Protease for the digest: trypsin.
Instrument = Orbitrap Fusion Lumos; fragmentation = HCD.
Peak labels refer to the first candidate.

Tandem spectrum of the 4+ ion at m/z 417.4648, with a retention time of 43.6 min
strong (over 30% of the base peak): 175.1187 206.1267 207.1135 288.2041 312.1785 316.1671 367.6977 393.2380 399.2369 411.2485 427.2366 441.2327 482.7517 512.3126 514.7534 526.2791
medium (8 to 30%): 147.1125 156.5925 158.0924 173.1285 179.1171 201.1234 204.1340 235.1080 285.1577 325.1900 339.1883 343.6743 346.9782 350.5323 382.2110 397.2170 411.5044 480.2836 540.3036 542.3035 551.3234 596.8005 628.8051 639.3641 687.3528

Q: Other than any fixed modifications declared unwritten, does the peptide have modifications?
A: Yes, this peptide has oxidation on M8.

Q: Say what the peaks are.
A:
175.1187 → y1+
441.2327 → b7++
367.6977 → b6++
411.2485 → y3+
312.1785 → y2+
526.2791 → y4+
514.7534 → b8++
206.1267 → y3++
512.3126 → a4+
393.2380 → b3+
540.3036 → b4+
639.3641 → y5+
339.1883 → b5++
628.8051 → b10++
156.5925 → y2++
158.0924 → y1-NH3+

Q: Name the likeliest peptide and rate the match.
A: RVHFHGFM[Oxidation]LDVHR
Match confidence: high

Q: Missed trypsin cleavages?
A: 1; cleavage was missed after R1.

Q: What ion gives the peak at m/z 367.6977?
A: Ion: b6++. m/z: 367.6977. Corresponds to the first 6 residues (RVHFHG), charge 2+.